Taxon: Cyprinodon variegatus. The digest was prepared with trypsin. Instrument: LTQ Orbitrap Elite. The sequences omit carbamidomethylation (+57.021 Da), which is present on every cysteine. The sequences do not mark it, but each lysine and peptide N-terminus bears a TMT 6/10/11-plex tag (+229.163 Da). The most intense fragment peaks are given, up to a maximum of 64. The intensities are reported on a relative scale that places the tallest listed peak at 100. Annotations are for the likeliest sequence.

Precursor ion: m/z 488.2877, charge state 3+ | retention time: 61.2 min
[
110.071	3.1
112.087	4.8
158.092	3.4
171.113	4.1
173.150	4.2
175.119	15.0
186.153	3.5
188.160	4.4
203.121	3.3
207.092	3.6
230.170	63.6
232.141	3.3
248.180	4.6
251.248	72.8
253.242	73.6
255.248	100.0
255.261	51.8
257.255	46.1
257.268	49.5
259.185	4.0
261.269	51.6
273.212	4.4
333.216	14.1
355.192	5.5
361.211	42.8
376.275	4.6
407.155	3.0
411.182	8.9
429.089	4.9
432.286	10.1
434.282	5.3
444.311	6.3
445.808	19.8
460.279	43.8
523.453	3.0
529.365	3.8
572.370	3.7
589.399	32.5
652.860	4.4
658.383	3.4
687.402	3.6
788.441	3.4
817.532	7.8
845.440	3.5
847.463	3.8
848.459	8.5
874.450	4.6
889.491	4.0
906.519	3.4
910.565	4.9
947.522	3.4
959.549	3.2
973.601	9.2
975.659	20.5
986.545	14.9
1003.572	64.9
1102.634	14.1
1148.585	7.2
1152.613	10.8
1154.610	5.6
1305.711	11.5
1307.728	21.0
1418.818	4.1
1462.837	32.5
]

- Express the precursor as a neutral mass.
  1461.841 Da, where the mass equals 3 times (m/z − 1.00728).

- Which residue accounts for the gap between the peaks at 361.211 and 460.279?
  Gap 99.068: valine (V), residue mass 99.068.

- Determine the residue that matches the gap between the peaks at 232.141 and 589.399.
  The gap comes to 357.258. The residue that fits is lysine (K) with a TMT 6/10/11-plex tag, residue mass 357.258.

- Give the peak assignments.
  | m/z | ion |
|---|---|
| 175.12 | y1 |
| 232.14 | y2 |
| 589.40 | y3 |
| 906.52 | y6 |
| 1003.57 | y7 |
| 1102.63 | y8 |
| 361.21 | b1 |
| 460.28 | b2 |
| 658.38 | b4 |
| 874.45 | b6 |
| 158.09 | y1-NH3 |
| 572.37 | y3-NH3 |
| 687.40 | y4-NH3 |
| 788.44 | y5-NH3 |
| 889.49 | y6-NH3 |
| 986.55 | y7-NH3 |
| 333.22 | a1 |
| 432.29 | a2 |
| 1462.84 | parent |
| 112.09 | imm. R-NH3 |
| 230.17 | cleaved tag |

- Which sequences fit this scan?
  MVPTTDKGR, 99%

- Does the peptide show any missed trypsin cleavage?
  Missed cleavage count: 1; located after K7.

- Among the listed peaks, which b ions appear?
  b1, b2, b4 and b6.

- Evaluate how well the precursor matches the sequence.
  Against the calculated m/z of 488.2866, the error is +2.3 ppm.

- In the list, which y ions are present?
  y1, y2, y3, y6, y7 and y8.